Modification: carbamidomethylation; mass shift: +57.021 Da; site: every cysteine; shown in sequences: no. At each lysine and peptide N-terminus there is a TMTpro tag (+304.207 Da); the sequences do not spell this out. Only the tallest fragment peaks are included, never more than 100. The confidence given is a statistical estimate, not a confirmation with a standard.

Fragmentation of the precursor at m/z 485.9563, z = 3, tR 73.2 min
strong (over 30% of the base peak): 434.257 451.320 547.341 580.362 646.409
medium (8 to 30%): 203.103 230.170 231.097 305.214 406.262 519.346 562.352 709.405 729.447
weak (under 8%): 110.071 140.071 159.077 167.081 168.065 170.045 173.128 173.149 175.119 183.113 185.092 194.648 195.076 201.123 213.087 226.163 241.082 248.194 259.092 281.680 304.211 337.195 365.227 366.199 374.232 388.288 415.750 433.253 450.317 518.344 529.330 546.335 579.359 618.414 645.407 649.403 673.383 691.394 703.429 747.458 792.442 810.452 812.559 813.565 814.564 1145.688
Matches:
* EIVTEEK | 0.99
Mods: only the fixed ones
Matched intensity: 84%
Cleavages seen: 6 of 6
Taxon: Homo sapiens
Precursor neutral mass: 1454.847 Da
Order taken from the database: none
Labelled peaks:
451.320  y1
226.163  y1 2+
580.362  y2
709.405  y3
810.452  y4
434.257  b1
547.341  b2
646.409  b3
747.458  b4
562.352  y2-H2O
281.680  y2-H2O 2+
691.394  y3-H2O
792.442  y4-H2O
529.330  b2-H2O
729.447  b4-H2O
406.262  a1
519.346  a2
618.414  a3
173.128  internal VT-CO
183.113  internal VT-H2O
201.123  internal VT
203.103  internal TE-CO
213.087  internal TE-H2O
231.097  internal TE
241.082  internal EE-H2O
259.092  internal EE
305.214  cleaved tag

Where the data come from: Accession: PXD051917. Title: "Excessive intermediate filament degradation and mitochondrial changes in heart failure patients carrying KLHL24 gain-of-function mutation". The sample under study is from Homo sapiens. The peptides come from proteins digested with trypsin. Spectra were recorded on Orbitrap Exploris 480 using HCD fragmentation.